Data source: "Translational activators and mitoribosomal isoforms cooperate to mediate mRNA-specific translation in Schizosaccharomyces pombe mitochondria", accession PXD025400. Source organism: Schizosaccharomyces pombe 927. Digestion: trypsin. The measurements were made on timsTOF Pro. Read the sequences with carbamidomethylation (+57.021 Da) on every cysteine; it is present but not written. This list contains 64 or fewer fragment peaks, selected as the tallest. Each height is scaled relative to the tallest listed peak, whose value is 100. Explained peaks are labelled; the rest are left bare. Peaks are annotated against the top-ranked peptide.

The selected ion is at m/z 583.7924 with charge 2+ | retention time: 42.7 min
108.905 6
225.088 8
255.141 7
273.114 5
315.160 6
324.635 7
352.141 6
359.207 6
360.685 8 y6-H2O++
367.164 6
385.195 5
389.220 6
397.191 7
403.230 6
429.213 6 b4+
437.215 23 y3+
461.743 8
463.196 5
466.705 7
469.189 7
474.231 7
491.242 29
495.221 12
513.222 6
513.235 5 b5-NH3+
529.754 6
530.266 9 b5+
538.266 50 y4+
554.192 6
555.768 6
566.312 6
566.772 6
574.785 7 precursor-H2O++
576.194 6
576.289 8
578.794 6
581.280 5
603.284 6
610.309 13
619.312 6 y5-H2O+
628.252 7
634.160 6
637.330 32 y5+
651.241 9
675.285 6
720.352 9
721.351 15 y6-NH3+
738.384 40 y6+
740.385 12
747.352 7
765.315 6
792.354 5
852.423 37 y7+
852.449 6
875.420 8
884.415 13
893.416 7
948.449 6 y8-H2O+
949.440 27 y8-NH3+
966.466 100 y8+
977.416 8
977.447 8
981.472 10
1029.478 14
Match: TVNNTVTFDR
Confidence in the match: 0.99
Mods: none | Precursor error: -2.1 ppm | Intensity explained: 50% | Bond coverage: 6 of 9 | From protein: Signal recognition particle receptor subunit alpha homolog (srp101, O43032) | Observed mass: 1165.570 Da | Stretches of unproven order: T1-V2, F8-R10